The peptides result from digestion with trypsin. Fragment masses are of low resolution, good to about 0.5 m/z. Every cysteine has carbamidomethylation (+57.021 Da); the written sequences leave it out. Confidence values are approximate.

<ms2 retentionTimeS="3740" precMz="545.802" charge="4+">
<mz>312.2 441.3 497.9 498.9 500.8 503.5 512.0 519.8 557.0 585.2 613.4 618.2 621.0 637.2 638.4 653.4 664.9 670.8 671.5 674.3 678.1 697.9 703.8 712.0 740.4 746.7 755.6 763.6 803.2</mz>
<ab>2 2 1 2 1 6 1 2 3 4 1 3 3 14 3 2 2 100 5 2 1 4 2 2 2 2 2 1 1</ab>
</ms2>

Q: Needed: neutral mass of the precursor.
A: Result 2179.179 Da; calc: (m/z − 1.00728) × 4.

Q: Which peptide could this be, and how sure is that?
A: AVTGVERIELPQFSIVEHR [almost certain]

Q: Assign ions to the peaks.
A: 557.0 is y(9) 2+ | 585.2 is y(14) 3+ | 637.2 is y(16) 3+ | 670.8 is y(17) 3+

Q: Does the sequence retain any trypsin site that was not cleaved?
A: Cleavage was missed after R7, for a total of 1.

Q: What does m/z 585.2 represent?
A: Ion y(14) 3+ is the peak at m/z 585.2: the last 14 residues (ERIELPQFSIVEHR), charge 3+.

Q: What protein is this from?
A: Gamma-aminobutyric acid receptor subunit beta-3 (Gabrb3, P63080, Mus musculus), residues 199 to 217 (shared; other genes: 1).